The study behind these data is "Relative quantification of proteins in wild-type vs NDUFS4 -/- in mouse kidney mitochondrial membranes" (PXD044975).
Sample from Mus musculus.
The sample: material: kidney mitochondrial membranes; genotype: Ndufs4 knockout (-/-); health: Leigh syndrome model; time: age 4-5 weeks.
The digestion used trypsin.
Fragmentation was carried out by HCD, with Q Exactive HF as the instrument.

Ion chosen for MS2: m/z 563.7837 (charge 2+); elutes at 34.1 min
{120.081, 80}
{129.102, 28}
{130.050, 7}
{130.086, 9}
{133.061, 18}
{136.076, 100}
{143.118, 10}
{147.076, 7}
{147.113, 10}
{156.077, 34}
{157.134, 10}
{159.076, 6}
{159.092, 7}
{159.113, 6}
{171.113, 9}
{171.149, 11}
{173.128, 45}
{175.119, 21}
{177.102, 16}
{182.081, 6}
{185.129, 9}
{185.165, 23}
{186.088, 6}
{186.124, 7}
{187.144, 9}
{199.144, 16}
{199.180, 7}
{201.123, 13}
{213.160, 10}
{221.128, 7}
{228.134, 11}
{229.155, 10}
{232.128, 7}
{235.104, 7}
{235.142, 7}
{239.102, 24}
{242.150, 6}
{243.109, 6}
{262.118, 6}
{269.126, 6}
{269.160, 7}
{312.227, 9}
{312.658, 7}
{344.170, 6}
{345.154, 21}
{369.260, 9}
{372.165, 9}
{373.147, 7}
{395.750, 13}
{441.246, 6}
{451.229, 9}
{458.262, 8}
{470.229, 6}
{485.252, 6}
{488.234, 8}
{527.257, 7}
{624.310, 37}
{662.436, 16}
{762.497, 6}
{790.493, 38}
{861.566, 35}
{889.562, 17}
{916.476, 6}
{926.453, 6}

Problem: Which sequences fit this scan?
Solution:
1. QGGFLPGGGSLH, probability 99%

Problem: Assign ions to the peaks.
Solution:
m/z 156.077: y1
m/z 269.160: y2
m/z 527.257: y6
m/z 624.310: y7
m/z 312.658: y7++
m/z 186.088: b2
m/z 243.109: b3
m/z 372.165: b4-H2O
m/z 373.147: b4-NH3
m/z 485.252: b5-H2O
m/z 262.118: int GGF
m/z 269.126: int PGGG
m/z 120.081: immonium F

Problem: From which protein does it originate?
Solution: Homogentisate 1,2-dioxygenase (Hgd, O09173), residues 354 to 365.

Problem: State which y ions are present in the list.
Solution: y1, y2, y6 and y7.